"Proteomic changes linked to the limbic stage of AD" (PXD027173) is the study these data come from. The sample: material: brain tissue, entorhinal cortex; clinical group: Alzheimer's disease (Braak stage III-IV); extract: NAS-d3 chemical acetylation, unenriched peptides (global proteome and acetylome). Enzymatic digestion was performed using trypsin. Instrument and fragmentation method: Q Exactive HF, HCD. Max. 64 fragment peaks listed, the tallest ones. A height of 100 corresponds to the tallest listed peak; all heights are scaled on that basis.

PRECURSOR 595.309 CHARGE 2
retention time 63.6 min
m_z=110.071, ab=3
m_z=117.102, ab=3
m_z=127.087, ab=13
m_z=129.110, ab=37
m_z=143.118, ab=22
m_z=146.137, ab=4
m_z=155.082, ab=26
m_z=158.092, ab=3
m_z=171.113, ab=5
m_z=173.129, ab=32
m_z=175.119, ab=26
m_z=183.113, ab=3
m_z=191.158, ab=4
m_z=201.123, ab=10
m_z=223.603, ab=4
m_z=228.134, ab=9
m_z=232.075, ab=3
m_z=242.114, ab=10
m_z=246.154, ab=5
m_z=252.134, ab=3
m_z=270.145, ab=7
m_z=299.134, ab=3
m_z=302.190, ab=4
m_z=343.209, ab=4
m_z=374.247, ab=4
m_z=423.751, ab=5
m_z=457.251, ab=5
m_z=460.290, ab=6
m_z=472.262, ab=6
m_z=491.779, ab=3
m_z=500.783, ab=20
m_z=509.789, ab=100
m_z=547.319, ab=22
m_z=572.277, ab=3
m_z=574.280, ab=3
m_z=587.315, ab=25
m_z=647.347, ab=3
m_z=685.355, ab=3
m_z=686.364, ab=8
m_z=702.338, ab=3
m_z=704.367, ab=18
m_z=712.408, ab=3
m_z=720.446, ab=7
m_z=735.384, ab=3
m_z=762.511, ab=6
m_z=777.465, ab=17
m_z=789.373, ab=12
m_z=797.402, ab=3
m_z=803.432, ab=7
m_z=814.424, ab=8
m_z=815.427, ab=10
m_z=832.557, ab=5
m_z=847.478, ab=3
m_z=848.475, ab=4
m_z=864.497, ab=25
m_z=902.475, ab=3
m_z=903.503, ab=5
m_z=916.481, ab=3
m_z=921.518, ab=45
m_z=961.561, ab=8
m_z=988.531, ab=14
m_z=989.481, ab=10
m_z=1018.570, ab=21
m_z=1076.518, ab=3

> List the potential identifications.
LSSLSDPVSER
Confidence: very high, 99%

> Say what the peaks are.
175.119 (y1), 587.315 (y5), 702.338 (y6), 789.373 (y7), 989.481 (y9), 1076.518 (y10), 201.123 (b2), 158.092 (y1-NH3), 183.113 (b2-H2O), 270.145 (b3-H2O), 173.129 (a2)

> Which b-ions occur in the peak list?
b2.

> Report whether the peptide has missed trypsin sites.
None.

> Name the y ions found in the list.
y1, y5, y6, y7, y9 and y10.